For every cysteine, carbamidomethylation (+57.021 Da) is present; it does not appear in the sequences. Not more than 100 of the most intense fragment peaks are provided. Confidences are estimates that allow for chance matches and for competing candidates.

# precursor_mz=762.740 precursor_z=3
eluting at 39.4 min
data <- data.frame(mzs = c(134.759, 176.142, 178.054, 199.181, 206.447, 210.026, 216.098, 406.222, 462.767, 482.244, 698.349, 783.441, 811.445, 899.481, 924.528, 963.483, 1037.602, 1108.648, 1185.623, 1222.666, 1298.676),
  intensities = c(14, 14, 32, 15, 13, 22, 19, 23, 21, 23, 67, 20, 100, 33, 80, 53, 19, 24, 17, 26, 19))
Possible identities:
#1 RIENANILIANTPM(ox)DTDKIK (very likely)
Share of listed intensity explained: 74%
Bonds covered: 6 of 19
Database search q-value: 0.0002
Observed mass: 2285.198 Da
Peak assignments: {"int. NT": 216.10, "b7(2+)": 406.22, "b8(2+)": 462.77, "y8(2+)": 482.24, "b6": 698.35, "a7": 783.44, "b7": 811.45, "y8-CH4SO": 899.48, "b8": 924.53, "y8": 963.48, "b9": 1037.60, "b10": 1108.65}

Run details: The digestion used trypsin. For these measurements the instrument was Q Exactive and fragmentation was done by HCD.